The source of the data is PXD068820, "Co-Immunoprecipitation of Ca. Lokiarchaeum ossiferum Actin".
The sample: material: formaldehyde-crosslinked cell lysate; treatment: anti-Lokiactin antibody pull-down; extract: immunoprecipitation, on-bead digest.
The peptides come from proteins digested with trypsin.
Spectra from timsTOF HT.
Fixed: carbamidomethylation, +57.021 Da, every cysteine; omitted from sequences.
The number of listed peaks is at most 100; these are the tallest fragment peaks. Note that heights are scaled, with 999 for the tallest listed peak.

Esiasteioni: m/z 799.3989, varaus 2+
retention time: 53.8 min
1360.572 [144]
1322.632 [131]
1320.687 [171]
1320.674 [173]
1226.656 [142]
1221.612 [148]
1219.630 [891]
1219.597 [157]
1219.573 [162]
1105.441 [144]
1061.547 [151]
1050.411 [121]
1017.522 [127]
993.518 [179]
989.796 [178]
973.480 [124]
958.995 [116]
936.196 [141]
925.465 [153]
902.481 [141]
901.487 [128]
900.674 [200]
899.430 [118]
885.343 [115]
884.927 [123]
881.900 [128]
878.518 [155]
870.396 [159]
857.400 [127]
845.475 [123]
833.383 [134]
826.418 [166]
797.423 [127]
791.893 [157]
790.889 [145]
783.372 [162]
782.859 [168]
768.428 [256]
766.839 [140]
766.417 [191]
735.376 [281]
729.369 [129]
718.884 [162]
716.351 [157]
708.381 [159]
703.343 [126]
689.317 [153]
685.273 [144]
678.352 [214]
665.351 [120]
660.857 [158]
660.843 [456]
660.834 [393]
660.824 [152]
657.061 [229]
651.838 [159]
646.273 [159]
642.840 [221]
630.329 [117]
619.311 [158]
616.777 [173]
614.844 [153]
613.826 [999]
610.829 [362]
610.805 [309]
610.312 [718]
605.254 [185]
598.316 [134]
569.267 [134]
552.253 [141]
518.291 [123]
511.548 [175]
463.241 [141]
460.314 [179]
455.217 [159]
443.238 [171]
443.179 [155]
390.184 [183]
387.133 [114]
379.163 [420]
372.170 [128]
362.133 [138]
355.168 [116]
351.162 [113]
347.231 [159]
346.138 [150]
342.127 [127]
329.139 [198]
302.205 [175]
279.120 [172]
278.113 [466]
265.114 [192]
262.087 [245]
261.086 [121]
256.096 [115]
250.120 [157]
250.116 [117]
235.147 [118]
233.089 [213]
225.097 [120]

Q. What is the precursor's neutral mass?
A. 1596.783 Da, calculated as (m/z − 1.00728) × 2.

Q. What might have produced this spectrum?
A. NYTPEDISSMILSK
Posterior probability: 0.99

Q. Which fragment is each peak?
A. 1219.63 [y11+], 610.31 [y11++], 278.11 [b2+], 660.84 [y12++], 379.16 [b3+], 605.25 [b5+], 460.31 [y4+], 993.52 [y9+], 1320.67 [y12+], 347.23 [y3+], 455.22 [internal-PEDI], 651.84 [y12-H2O++], 250.12 [a2+], 443.18 [internal-TPED], 878.52 [y8+], 790.89 [parent-NH3++], 362.13 [b3-NH3+], 833.38 [b7+], 261.09 [b2-NH3+], 351.16 [a3+]

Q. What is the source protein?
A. Chaperone protein DnaK (dnaK, A0ABY6HR90), residues 97 to 110.

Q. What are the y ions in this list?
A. y3, y4, y8, y9, y11 and y12.

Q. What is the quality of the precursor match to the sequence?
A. Calculated m/z: 799.3925; error: +8.0 ppm.